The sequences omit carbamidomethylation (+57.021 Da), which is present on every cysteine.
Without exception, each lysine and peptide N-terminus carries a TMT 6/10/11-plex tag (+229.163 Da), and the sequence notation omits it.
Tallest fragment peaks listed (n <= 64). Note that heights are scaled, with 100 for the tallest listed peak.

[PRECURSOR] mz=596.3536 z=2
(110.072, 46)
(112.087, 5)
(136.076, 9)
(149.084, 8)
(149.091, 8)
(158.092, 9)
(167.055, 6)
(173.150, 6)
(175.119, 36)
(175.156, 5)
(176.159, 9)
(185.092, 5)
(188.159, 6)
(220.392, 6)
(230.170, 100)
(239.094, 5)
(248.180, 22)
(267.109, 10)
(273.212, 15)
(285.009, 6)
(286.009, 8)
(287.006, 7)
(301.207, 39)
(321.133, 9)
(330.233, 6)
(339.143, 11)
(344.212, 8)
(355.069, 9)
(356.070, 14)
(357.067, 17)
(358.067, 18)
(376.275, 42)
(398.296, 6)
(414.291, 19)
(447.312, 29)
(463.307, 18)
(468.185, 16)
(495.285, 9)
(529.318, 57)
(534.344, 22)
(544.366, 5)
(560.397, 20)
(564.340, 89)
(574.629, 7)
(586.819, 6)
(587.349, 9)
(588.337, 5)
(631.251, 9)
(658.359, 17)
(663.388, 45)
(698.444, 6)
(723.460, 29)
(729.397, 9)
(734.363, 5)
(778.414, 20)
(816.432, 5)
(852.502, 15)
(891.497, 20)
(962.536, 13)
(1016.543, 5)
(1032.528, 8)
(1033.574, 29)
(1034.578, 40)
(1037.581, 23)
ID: ALDEASK, 85% or AIDEASK, 15%
Modified residues: only the fixed ones
Formula: C46[13C]8H92N10[15N]2O17
Error: +1.2 ppm
Cleavages seen: 6 of 6
Residues the ladder does not order: none
Interpreted peaks under the best match: 230.17 = intact tag | 273.21 = a(1) | 301.21 = b(1) | 376.28 = y(1) | 414.29 = b(2) | 463.31 = y(2) | 529.32 = b(3) | 534.34 = y(3) | 587.35 = precursor-H2O²⁺ | 658.36 = b(4) | 663.39 = y(4) | 729.40 = b(5) | 778.41 = y(5) | 816.43 = b(6) | 891.50 = y(6)

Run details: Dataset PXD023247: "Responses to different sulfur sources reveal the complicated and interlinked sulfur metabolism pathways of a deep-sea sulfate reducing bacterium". Species: Oceanidesulfovibrio marinus. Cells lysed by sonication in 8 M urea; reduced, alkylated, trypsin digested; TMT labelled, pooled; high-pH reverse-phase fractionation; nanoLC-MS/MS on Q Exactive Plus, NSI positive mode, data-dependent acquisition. The sample: run type: fraction series; strain: CS1; material: cells. The sample was digested using trypsin. Fragment spectra were generated by HCD and measured on Q Exactive Plus.